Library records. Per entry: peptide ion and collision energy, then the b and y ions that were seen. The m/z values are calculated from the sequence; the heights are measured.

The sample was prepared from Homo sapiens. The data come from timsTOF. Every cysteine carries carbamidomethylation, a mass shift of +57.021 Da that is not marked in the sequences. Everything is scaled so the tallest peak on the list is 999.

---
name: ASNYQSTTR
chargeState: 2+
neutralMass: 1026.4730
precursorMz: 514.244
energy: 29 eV
mz: [377.214,436.183,464.246,564.241,592.305,755.368,869.411,956.443]
intensity: [448,583,994,331,999,919,458,322]
annotation: ["y3","b4","y4","b5","y5","y6","y7","y8"]

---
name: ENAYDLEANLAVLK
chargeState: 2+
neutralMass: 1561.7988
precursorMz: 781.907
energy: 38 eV
mz: [244.093,260.197,315.130,359.265,430.302,478.193,543.386,593.220,657.429,706.304,728.466,835.347,857.509,970.593,1085.620,1133.511,1248.683,1319.721]
intensity: [398,371,666,302,291,337,264,398,344,218,329,188,999,302,647,291,149,287]
annotation: ["b2","y2","b3","y3","y4","b4","y5","b5","y6","b6","y7","b7","y8","y9","y10","b10","y11","y12"]

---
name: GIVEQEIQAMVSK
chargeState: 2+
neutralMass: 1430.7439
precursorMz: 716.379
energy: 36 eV
mz: [234.145,270.181,333.213,399.224,464.254,527.282,535.291,656.325,663.349,769.409,776.433,897.468,905.476,968.505,1033.535,1099.545,1162.577,1261.646]
intensity: [262,316,550,194,999,172,467,255,367,564,611,126,554,122,481,230,985,126]
annotation: ["y2","b3","y3","b4","y4","b5","y5","b6","y6","b7","y7","b8","y8","b9","y9","b10","y10","y11"]

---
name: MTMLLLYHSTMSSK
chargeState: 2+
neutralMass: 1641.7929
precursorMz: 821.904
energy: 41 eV
mz: [233.095,321.177,364.136,452.217,477.220,553.265,590.304,640.297,703.388,777.356,866.451,940.419,1003.510,1053.503,1166.587,1279.672,1410.712,1496.695]
intensity: [609,494,549,527,724,702,291,461,258,999,274,790,346,538,456,340,181,269]
annotation: ["b2","y3","b3","y4","b4","y5","b5","y6","b6","y7","b7","y8","b8","y9","y10","y11","y12","b13"]

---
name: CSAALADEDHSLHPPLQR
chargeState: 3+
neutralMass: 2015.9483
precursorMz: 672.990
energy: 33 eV
mz: [319.107,390.144,513.314,610.367,664.839,722.352,747.426,757.871,814.413,849.932,860.510,885.450,947.542,1328.671]
intensity: [999,403,254,403,955,739,204,546,497,414,309,646,519,287]
annotation: ["b3","b4","y4","y5","y11^2","y12^2","y6","y13^2","y14^2","y15^2","y7","y16^2","y8","y11"]

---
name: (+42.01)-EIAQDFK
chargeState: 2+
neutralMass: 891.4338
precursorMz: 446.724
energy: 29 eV
mz: [285.145,294.181,356.182,409.208,537.267,608.304,721.388]
intensity: [221,432,277,443,73,999,146]
annotation: ["b2","y2","b3","y3","y4","y5","y6"]

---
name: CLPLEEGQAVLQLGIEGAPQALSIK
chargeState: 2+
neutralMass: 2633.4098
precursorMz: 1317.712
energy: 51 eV
mz: [260.197,347.229,484.259,531.350,613.301,742.344,756.461,799.365,827.499,884.520,927.424,998.461,1013.563,1097.530,1126.647,1183.668,1210.614,1296.752,1338.672,1424.811,1537.895,1621.862]
intensity: [999,448,290,514,532,570,784,392,504,560,345,681,896,625,644,327,952,672,495,476,411,859]
annotation: ["y2","y3","b4","y5","b5","b6","y7","b7","y8","y9","b8","b9","y10","b10","y11","y12","b11","y13","b12","y14","y15","b15"]

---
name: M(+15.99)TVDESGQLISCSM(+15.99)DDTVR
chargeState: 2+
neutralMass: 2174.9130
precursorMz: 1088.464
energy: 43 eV
mz: [592.228,839.356,999.387,1090.509,1312.587]
intensity: [999,328,239,224,641]
annotation: ["b5","y7","y8","b10","y11"]

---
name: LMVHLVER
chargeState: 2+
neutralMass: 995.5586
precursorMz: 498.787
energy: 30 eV
mz: [245.132,344.200,516.314,594.343,653.373,752.441,883.482]
intensity: [861,362,680,388,999,973,500]
annotation: ["b2","b3","y4","b5","y5","y6","y7"]